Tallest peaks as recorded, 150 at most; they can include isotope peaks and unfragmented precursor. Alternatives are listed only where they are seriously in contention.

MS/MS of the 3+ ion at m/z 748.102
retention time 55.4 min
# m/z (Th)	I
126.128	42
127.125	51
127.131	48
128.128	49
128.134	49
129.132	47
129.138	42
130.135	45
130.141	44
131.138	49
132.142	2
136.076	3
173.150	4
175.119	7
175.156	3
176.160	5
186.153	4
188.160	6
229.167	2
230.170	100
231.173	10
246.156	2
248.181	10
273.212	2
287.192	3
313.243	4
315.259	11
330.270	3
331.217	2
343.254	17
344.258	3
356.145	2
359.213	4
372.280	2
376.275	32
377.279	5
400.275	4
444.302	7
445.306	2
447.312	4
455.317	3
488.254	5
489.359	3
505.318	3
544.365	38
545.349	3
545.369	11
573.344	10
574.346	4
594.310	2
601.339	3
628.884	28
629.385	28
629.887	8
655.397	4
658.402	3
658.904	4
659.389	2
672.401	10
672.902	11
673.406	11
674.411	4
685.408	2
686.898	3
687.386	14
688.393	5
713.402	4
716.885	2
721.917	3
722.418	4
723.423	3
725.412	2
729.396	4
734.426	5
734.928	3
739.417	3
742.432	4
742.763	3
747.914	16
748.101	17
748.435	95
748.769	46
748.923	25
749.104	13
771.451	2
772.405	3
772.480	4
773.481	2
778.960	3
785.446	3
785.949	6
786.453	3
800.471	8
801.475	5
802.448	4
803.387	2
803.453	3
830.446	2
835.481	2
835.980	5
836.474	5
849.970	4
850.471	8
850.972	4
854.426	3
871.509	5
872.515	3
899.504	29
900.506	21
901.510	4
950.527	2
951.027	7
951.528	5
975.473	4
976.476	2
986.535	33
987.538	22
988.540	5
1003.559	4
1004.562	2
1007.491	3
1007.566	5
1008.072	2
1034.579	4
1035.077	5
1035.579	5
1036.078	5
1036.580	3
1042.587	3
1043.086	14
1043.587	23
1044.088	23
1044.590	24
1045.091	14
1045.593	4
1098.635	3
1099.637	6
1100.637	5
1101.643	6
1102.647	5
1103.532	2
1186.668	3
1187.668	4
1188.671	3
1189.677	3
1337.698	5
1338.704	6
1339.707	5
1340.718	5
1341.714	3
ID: [+229.1629]-LTENLADK[+229.1629]PEEPAK[+229.1629]
Reliability: 0.99
Mods: a TMT 6/10/11-plex tag on the N-terminus, a TMT 6/10/11-plex tag on K8 and a TMT 6/10/11-plex tag on K14
Elemental formula: C91[13C]12H171N20[15N]3O31
Share of listed intensity explained: 65%
Backbone bonds with an ion: 13 of 13
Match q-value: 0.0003
Observed mass: 2241.284 Da
Labelled peaks:
- reporter, 126.128
- reporter, 127.125
- reporter, 127.131
- reporter, 128.128
- reporter, 128.134
- reporter, 129.132
- reporter, 129.138
- reporter, 130.135
- reporter, 130.141
- reporter, 131.138
- reporter iso1, 132.142
- intact tag, 230.170
- intact tag iso1, 231.173
- a1, 315.259
- b1, 343.254
- b1 iso1, 344.258
- PEE internal, 356.145
- y1, 376.275
- y1 iso1, 377.279
- b2, 444.302
- b2 iso1, 445.306
- y2, 447.312
- K[+229.1629]P internal, 455.317
- y3, 544.365
- a3, 545.349
- y3 iso1, 545.369
- b3, 573.344
- b3 iso1, 574.346
- y7(2+), 628.884
- y7(2+) iso1, 629.385
- y7(2+) iso2, 629.887
- y4-H2O, 655.397
- a4, 659.389
- b8(2+), 672.401
- b8(2+) iso1, 672.902
- y4, 673.406
- y4 iso1, 674.411
- b4, 687.386
- b4 iso1, 688.393
- y9-NH3(2+), 713.402
- y9(2+), 721.917
- y9(2+) iso1, 722.418
- prec-NH3(3+), 742.432
- prec-NH3(3+) iso1, 742.763
- prec(3+), 748.101
- a5, 772.480
- a5 iso1, 773.481
- b10(2+), 785.446
- b10(2+) iso1, 785.949
- b10(2+) iso2, 786.453
- b5, 800.471
- b5 iso1, 801.475
- y5, 802.448
- y5 iso1, 803.453
- y11(2+), 835.481
- b11(2+), 849.970
- b6, 871.509
- b6 iso1, 872.515
- y6, 899.504
- y6 iso1, 900.506
- y6 iso2, 901.510
- y13(2+), 950.527
- b7, 986.535
- b7 iso1, 987.538
- b7 iso2, 988.540

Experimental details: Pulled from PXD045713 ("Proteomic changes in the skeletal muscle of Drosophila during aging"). Organism of origin: Drosophila melanogaster. Sample details: run type: fraction series; strain: w1118; material: thorax (skeletal muscle), male; mixed conditions: age 1 week and 8 weeks; fraction: 13. The proteins underwent trypsin digestion. MS2 spectra: HCD, acquired on Orbitrap Fusion.